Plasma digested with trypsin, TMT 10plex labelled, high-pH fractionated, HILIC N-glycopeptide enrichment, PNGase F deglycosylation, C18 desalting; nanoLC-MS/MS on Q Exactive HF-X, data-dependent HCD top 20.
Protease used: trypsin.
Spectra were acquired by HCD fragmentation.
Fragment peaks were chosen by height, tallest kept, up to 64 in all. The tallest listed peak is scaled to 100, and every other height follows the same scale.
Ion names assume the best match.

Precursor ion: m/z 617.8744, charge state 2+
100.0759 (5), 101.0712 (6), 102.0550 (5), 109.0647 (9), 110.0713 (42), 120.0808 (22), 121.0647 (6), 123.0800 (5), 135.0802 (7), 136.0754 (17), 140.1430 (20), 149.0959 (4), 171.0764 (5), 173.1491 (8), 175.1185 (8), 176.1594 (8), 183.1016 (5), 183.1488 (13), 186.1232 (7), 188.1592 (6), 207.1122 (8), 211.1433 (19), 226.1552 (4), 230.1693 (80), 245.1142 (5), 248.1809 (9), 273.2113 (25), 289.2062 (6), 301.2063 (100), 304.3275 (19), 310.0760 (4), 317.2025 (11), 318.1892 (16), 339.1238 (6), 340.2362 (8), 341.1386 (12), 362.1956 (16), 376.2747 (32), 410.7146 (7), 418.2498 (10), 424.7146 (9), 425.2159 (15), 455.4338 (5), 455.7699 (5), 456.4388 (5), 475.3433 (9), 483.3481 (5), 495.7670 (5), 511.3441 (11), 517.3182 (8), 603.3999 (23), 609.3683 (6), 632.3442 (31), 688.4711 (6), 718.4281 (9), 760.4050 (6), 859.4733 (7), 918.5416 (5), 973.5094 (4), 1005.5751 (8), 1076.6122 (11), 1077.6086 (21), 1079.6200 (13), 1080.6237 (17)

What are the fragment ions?
y1 = 376.27, y2 = 475.34, y3 = 603.40, y4 = 718.43, y6 = 918.54, b1 = 317.20, b2 = 418.25, b3 = 517.32, b4 = 632.34, b5 = 760.41, b6 = 859.47, a1 = 289.21, immonium Q = 101.07, whole tag = 230.17

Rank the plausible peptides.
[TMT6plex]-STVDQVK[TMT6plex]
ID confidence: 99%

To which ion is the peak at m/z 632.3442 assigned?
Assignment for m/z 632.3442: b4, i.e. the first 4 residues (STVD), charge 1+.

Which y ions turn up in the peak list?
y1, y2, y3, y4 and y6.